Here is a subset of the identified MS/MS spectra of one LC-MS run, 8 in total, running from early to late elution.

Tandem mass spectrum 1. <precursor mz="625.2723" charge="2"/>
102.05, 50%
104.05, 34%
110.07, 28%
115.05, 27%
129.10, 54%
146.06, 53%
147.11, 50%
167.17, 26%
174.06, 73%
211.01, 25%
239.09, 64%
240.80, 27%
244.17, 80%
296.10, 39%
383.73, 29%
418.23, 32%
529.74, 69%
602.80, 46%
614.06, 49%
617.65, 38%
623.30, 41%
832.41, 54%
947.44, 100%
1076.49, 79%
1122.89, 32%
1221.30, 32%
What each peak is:
imm(E)	102.05
imm(M)	104.05
y1-H2O	129.10
a1	146.06
y1	147.11
b1	174.06
y2	244.17
y4	418.23
y9-H2O(2+)	529.74
y7	832.41
y8	947.44
y9	1076.49
Matches:
#1 (+42.01)-MEDDGK(+114.04)SSPK, 0.99
Neutral mass: 1248.530 Da
Residues the ladder does not order: D4-K6

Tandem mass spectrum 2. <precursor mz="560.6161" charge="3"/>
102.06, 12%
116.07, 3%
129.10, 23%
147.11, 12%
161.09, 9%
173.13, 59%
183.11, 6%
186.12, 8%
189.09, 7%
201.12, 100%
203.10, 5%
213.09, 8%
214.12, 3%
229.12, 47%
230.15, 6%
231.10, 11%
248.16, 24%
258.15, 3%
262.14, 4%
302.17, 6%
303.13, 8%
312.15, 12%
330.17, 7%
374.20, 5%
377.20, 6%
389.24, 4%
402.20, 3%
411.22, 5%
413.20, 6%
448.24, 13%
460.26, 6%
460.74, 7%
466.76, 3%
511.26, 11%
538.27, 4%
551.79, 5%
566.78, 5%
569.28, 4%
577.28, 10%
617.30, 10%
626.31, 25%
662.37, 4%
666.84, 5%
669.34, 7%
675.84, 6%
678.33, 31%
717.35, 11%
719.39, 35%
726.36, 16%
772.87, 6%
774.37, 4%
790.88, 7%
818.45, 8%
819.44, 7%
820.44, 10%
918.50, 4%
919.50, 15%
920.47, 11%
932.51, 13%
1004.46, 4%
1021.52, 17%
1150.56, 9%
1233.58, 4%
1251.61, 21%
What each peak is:
imm(E)	102.06
y2-NH3(2+)	116.07
y1-H2O	129.10
y1	147.11
a2	201.12
ET-CO internal	203.10
ET-H2O internal	213.09
b2	229.12
y2-H2O	230.15
ET internal	231.10
y2	248.16
a3	302.17
b3-H2O	312.15
b3	330.17
y3	377.20
b4-H2O	411.22
y4	448.24
y7(2+)	460.74
y8(2+)	511.26
y9-H2O(2+)	566.78
y5	577.28
y10-H2O(2+)	617.30
y10(2+)	626.31
y11-H2O(2+)	666.84
y11(2+)	675.84
y6	678.33
y12-H2O(2+)	717.35
y12(2+)	726.36
y13(2+)	790.88
y7	920.47
y8	1021.52
y9	1150.56
y10	1251.61
Matches:
#1 VETVTETK(+114.04)TEAETK, 0.99
Neutral mass: 1678.826 Da
Residues the ladder does not order: none

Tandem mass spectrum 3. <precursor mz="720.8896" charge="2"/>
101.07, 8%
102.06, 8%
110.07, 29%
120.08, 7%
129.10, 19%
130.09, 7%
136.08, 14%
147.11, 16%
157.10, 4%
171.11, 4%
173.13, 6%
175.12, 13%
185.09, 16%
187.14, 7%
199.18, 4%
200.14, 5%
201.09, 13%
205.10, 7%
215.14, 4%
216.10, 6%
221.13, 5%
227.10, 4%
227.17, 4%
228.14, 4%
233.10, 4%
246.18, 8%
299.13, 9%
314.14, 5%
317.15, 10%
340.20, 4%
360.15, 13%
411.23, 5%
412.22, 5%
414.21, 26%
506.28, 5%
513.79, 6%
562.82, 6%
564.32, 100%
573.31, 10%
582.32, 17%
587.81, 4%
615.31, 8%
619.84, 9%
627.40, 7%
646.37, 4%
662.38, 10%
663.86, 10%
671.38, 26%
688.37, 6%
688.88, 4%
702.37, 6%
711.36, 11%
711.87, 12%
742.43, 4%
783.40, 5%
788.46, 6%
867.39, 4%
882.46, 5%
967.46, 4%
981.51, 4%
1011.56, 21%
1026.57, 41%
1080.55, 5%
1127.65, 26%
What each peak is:
imm(E)	102.06
y1-H2O	129.10
y1-NH3	130.09
y1	147.11
a2	157.10
b2	185.09
y2	246.18
b3	314.14
PK(+114.04)A internal	411.23
y10(2+)	564.32
y11-H2O(2+)	619.84
y6	646.37
parent-H2O(2+)	711.87
y8	788.46
y10	1127.65
Matches:
#1 (+42.01)-AAEPK(+114.04)AATAEVVK, 0.99
Neutral mass: 1439.765 Da
Residues the ladder does not order: A1-A2, P4-K5, T8-V11

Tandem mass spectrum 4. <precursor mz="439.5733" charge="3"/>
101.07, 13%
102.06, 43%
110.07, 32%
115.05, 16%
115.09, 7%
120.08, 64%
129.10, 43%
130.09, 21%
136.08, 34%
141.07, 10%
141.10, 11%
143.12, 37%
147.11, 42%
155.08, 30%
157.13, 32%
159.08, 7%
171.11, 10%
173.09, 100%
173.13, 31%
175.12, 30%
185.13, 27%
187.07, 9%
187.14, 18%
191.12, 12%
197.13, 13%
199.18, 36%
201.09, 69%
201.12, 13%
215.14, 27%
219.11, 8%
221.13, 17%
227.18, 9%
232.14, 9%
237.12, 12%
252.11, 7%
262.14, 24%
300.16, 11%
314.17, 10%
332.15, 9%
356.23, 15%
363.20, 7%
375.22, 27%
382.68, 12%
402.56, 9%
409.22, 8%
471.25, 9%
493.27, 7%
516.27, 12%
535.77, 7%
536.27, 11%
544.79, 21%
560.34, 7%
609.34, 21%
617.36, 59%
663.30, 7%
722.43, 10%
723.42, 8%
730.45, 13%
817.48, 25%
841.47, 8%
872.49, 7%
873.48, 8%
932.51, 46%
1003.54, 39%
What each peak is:
imm(E)	102.06
y1-H2O	129.10
y1-NH3	130.09
y1	147.11
a2	173.09
b2	201.09
y2	262.14
IAD internal	300.16
b3	314.17
y3	375.22
K(+114.04)LD internal	471.25
y8-H2O(2+)	493.27
y4	617.36
y5	730.45
y6	817.48
y7	932.51
y8	1003.54
Matches:
#1 AEIADSIK(+114.04)LDK, 0.99
Neutral mass: 1315.698 Da
Residues the ladder does not order: A1-E2

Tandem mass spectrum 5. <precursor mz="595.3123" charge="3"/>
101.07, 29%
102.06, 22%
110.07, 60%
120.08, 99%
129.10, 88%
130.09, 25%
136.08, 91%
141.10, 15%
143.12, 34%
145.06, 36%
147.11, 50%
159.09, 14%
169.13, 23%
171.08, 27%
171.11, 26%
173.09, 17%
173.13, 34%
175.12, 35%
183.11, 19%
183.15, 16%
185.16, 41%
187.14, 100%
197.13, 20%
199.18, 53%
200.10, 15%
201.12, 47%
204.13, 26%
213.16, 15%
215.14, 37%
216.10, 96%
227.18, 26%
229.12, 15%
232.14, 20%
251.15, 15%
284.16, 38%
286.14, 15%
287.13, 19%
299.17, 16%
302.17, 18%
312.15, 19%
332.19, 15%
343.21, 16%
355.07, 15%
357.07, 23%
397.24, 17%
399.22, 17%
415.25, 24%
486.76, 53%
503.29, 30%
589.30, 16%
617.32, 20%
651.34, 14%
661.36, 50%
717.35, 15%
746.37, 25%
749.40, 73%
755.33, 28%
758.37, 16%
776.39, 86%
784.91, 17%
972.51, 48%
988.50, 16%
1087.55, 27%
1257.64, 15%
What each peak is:
imm(E)	102.06
y1-H2O	129.10
y1-NH3	130.09
b2	145.06
y1	147.11
GAA internal	200.10
y2-NH3	201.12
b3	216.10
DAV internal	286.14
b4	287.13
y3	332.19
y6	617.32
y7	746.37
y13(2+)	749.40
y14(2+)	784.91
y9	988.50
Matches:
#1 SGAAPLGK(+114.04)ELEDAVNAK, 0.99
Neutral mass: 1782.915 Da
Residues the ladder does not order: S1-G2, P5-K8, E9-L10, D12-V14, N15-A16

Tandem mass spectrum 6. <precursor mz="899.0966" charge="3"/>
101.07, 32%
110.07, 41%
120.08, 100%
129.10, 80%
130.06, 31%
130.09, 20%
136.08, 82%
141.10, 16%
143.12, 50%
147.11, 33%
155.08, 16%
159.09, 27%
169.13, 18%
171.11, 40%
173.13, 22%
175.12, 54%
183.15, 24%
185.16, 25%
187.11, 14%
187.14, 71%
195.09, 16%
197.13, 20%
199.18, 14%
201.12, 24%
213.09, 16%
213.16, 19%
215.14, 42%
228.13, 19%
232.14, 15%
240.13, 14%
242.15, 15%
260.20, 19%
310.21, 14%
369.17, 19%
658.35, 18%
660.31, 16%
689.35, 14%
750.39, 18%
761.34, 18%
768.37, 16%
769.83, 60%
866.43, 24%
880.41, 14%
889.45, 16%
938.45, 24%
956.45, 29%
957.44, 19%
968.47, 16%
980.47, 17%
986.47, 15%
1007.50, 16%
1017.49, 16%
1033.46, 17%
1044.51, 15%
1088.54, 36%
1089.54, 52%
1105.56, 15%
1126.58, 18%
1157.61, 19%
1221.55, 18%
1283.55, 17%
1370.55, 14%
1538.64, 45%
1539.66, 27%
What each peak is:
imm(Q)	101.07
imm(F)	120.08
y1-H2O	129.10
y1-NH3	130.09
a2	143.12
y1	147.11
b2	171.11
y2	260.20
b4-H2O	369.17
y6	750.39
y14(2+)	769.83
y8	938.45
b9	1044.51
b10	1157.61
y11	1283.55
y12	1370.55
y14	1538.64
Matches:
#1 GLESISSK(+114.04)QLPASDDDGMVEDFLK, 0.90
Neutral mass: 2694.268 Da
Residues the ladder does not order: G1-L2, E3-Q9, P11-A12, G17-M18, V19-F22

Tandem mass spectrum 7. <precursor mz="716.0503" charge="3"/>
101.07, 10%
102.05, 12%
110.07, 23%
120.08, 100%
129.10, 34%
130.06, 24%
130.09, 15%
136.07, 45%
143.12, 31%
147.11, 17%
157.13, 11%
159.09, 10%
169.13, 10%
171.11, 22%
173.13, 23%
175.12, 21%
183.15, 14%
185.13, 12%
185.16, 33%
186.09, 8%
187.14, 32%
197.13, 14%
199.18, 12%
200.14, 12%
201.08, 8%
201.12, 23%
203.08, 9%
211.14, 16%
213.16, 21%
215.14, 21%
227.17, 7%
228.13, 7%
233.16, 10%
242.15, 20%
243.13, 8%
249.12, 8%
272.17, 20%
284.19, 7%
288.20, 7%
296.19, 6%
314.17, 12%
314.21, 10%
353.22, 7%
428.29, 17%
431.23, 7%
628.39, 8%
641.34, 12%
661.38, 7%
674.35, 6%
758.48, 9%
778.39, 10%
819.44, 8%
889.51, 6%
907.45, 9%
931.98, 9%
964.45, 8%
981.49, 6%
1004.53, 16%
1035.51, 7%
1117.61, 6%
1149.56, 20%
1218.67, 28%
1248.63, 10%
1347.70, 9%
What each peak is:
imm(E)	102.05
a2	143.12
b2	171.11
y1	175.12
b3	242.15
y2	288.20
y4	661.38
y11(2+)	674.35
y6	819.44
y8	1035.51
y9	1149.56
y10	1248.63
y11	1347.70
Matches:
#1 GIAMLEALVVNDTSAMK(+114.04)LR, 0.99
Neutral mass: 2145.129 Da
Residues the ladder does not order: G1-I2, M4-L8, D12-T13, S14-A15, M16-K17

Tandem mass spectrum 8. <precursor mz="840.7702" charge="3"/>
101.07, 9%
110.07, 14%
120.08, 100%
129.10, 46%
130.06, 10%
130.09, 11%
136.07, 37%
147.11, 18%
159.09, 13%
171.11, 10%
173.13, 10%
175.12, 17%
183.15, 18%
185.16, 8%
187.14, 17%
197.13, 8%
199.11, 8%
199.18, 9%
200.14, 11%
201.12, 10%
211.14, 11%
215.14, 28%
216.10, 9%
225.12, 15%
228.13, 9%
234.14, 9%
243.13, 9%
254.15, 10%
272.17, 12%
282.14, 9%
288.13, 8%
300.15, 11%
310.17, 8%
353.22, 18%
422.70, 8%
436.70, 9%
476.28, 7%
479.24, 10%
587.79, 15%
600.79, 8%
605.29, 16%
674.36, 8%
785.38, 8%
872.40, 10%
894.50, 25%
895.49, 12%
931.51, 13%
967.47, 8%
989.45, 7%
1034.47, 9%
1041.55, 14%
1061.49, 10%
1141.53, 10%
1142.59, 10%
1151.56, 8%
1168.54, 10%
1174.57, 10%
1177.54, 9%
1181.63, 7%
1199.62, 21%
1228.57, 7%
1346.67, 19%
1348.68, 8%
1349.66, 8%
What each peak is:
imm(F)	120.08
y1-H2O	129.10
y1-NH3	130.09
y1	147.11
a2	171.11
b2	199.11
y2	234.14
y3	476.28
b8-H2O	785.38
y7	894.50
y8	1041.55
b11	1061.49
y9	1142.59
b12	1174.57
y10-H2O	1181.63
y10	1199.62
Matches:
#1 TPAEFASVGSNIFGTFGTFLK(+114.04)SK, 0.90
Neutral mass: 2519.289 Da
Residues the ladder does not order: T1-P2, A3-N11, G17-L20

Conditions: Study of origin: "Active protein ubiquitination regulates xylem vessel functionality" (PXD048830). Sample origin: Arabidopsis thaliana. Arabidopsis seedlings carrying inducible VND7-VP16-GR, vector control, and seiv6 or seiv9 suppressor mutants were treated with dexamethasone or DMSO for 6 h. Ubiquitinated peptides were enriched and profiled to see how VND7 induction changes ubiquitination and how seiv mutations disturb it. Recorded for this sample: material: seedling; treatment: dexamethasone (DEX); dose: 10 uM; time: 6 h; medium: Murashige and Skoog medium; extract: ubiquitin remnant (K-ε-GG) peptide immunoprecipitation. The proteins were cleaved with trypsin. The peptide ions were fragmented by HCD; the mass spectrometer was Q Exactive Plus.